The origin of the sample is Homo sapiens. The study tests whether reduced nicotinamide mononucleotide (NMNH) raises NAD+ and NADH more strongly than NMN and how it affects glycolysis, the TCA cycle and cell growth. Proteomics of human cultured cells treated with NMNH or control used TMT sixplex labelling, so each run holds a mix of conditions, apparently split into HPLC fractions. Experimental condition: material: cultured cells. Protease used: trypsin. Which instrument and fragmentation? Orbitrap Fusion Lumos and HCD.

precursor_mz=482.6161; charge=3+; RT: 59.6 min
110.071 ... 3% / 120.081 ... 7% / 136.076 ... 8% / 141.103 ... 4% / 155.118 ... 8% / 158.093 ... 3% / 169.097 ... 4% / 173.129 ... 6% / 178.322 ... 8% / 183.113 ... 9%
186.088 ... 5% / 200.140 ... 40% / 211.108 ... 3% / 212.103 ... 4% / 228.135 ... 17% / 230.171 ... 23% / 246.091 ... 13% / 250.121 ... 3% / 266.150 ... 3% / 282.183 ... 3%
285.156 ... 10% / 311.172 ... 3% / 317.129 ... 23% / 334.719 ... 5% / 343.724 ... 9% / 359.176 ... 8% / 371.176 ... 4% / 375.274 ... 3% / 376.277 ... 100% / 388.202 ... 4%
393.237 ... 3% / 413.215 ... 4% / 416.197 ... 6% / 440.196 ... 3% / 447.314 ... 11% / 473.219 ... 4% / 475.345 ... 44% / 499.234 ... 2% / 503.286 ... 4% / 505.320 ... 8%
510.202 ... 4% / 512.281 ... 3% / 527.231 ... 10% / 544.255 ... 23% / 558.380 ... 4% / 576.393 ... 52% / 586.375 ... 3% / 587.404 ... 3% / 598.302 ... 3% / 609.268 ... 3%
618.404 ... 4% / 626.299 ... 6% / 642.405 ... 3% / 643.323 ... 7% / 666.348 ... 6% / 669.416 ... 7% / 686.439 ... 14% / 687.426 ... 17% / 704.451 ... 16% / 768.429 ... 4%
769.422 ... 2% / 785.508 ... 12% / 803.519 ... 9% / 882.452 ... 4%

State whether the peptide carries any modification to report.
Yes, this peptide has a TMT 6/10/11-plex tag on K11.

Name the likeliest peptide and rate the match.
NLMNAVVQTVK[TMT6plex]
Match probability: 99%

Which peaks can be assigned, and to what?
[(376.277, "y1"), (475.345, "y2"), (576.393, "y3"), (704.451, "y4"), (803.519, "y5"), (228.135, "b2"), (359.176, "b3"), (473.219, "b4"), (544.255, "b5"), (643.323, "b6"), (558.380, "y3-H2O"), (686.439, "y4-H2O"), (687.426, "y4-NH3"), (343.724, "y4-H2O 2+"), (785.508, "y5-H2O"), (211.108, "b2-NH3"), (527.231, "b5-NH3"), (626.299, "b6-NH3"), (200.140, "a2"), (158.093, "int. NA-CO"), (186.088, "int. NA"), (246.091, "int. MN"), (285.156, "int. NAV"), (317.129, "int. MNA"), (416.197, "int. MNAV"), (230.171, "intact tag")]

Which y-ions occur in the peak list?
y1, y2, y3, y4 and y5.

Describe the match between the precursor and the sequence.
Error -0.7 ppm vs. calculated m/z 482.6164.

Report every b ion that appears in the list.
b2, b3, b4, b5 and b6.